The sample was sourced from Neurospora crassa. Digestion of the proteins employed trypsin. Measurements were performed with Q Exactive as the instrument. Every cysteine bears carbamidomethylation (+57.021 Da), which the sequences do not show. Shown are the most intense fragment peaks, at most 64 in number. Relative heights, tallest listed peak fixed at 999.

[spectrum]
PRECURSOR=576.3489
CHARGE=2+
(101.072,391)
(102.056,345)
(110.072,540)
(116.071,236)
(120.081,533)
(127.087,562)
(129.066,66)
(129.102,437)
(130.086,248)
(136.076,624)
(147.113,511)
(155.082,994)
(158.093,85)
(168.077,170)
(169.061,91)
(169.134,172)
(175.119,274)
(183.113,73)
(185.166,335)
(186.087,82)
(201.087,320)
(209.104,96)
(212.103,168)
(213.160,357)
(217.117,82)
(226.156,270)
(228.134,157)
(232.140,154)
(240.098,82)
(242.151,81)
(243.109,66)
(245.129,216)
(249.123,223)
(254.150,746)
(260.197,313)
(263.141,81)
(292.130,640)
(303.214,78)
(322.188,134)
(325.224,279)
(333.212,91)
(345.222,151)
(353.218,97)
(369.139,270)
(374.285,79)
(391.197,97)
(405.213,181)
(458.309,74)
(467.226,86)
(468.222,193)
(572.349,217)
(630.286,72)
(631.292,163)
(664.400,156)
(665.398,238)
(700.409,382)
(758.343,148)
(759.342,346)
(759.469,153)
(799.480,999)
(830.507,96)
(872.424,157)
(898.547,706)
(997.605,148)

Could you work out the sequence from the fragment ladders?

For precursor m/z 576.3489 and charge 2+: neutral mass 1150.683 Da.

y-ion series, C-terminus onward, starting at 19.018 (water plus a proton):
y1 175.119: +156.101 = R
y2 232.140: +57.021 = G
y3 345.222: +113.082 = L/I
y4 458.309: +113.087 = L/I
y5 572.349: +114.040 = N
y6 700.409: +128.060 = Q
y7 799.480: +99.071 = V
y8 898.547: +99.067 = V
From the last y ion up to MH+: 253.14 = maybe P + R; order not shown

b series, N-terminal end first, starting from the mass of a proton (1.007):
b2 155.082: +154.075 = maybe G + P; order not shown
b3 254.150: +99.068 = V
b4 353.218: +99.068 = V

What the steps support is {154.075}VVVQNLLGR; they leave the rest open. Leu and Ile weigh the same, so both are written L.

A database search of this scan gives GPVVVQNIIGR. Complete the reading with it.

Gap 154.075 -> GP (154.074)
Whole peptide: calculated 1150.682 Da, measured 1150.683.

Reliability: 0.99
Peak assignments:
175.119  y1 +R
232.140  y2 +G
345.222  y3 +I
458.309  y4 +I
572.349  y5 +N
700.409  y6 +Q
799.480  y7 +V
898.547  y8 +V
155.082  b2 +GP
254.150  b3 +V
353.218  b4 +V
158.093  y1-NH3
127.087  a2
226.156  a3
325.224  a4
101.072  immonium Q